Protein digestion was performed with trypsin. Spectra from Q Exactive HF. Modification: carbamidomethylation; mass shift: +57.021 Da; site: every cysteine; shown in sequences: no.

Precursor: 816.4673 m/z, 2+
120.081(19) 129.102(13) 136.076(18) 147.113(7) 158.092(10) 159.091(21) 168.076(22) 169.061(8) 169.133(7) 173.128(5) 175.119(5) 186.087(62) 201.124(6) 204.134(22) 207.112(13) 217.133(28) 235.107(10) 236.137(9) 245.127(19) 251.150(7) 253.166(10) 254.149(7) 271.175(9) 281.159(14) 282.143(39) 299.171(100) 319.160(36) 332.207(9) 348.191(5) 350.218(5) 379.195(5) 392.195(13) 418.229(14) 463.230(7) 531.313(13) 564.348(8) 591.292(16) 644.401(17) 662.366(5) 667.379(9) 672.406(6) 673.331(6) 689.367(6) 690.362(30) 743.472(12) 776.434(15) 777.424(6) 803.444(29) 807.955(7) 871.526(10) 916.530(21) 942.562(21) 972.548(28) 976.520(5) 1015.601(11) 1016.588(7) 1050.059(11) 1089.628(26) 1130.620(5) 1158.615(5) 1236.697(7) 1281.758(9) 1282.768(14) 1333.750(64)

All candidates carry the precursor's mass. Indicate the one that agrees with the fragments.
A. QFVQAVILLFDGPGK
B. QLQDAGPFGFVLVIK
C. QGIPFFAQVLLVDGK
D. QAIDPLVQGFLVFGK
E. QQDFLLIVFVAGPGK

C, namely QGIPFFAQVLLVDGK.

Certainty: 90%
What each peak is:
120.08	imm(F)
129.10	y1-H2O+
147.11	y1+
158.09	a2+
168.08	b2-H2O+
169.06	b2-NH3+
186.09	b2+
204.13	y2+
217.13	PF-CO internal
245.13	PF internal
271.18	a3+
281.16	b3-H2O+
282.14	b3-NH3+
299.17	b3+
319.16	y3+
379.20	b4-NH3+
392.20	PFF internal
418.23	y4+
463.23	PFFA internal
531.31	y5+
591.29	PFFAQ internal
644.40	y6+
662.37	a6+
667.38	y12++
673.33	b6-NH3+
690.36	b6+
743.47	y7+
807.96	prec-NH3++
871.53	y8+
942.56	y9+
1089.63	y10+
1236.70	y11+
1333.75	y12+